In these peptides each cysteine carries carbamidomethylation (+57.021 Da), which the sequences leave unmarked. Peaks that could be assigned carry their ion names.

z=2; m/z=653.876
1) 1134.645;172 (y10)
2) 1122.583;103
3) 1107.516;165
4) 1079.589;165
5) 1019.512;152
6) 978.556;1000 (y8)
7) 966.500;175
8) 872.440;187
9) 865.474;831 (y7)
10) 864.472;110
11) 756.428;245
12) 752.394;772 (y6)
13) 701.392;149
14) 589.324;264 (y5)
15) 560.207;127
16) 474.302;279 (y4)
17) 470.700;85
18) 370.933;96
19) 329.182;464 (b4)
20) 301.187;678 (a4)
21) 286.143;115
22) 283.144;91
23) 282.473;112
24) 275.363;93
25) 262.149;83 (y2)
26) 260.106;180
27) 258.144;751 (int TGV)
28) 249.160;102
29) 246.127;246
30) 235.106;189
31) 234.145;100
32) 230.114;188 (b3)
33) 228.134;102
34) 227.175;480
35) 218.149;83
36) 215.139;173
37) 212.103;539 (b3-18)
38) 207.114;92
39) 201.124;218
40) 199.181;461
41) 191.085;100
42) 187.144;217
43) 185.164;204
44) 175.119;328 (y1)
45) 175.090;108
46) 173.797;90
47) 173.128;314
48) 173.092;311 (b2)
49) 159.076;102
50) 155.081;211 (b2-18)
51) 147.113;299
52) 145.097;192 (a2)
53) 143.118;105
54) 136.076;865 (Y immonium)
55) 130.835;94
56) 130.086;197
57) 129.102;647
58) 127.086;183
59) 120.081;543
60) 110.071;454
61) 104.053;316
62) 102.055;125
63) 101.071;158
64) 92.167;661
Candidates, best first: {"ATGVLLYDLVSR": 0.99}
Mods: none; Formula: C59H99N15O18; Share of listed intensity explained: 45%; Bond coverage: 9 of 11; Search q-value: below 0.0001; Protein match: Glutamine--tRNA ligase (Qars1, Q8BML9); Protein positions: 51-62; Order not shown by the fragments: A1-T2, L9-V10

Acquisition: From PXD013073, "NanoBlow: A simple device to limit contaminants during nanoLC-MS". The sample analysed here came from Mus musculus. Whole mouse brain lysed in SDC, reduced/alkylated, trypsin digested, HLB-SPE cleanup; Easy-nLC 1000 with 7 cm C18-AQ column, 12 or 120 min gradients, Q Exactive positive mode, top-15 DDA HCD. Recorded for this sample: material: brain tryptic digest; dose: 100 ng peptide injected. Proteins were proteolysed with trypsin. Fragmentation by HCD; spectra measured on Q Exactive.